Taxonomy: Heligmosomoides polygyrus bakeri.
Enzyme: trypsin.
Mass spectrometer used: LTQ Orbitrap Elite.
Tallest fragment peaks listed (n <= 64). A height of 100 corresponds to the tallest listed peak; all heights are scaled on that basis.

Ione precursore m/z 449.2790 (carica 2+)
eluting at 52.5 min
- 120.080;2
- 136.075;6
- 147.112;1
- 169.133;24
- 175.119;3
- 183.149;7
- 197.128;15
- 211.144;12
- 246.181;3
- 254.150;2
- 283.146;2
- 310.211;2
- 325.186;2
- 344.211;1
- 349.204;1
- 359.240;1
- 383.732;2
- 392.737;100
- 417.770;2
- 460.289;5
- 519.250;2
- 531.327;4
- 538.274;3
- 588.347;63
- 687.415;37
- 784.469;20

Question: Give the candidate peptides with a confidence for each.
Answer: IPVGATAIR, 0.99

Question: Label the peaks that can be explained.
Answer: 169.133 internal PV-CO, 175.119 y1+, 183.149 a2+, 197.128 internal PV, 211.144 b2+, 254.150 internal PVG, 310.211 b3+, 325.186 internal PVGA, 344.211 y7++, 359.240 y3+, 383.732 y8-H2O++, 392.737 y8++, 460.289 y4+, 531.327 y5+, 588.347 y6+, 687.415 y7+, 784.469 y8+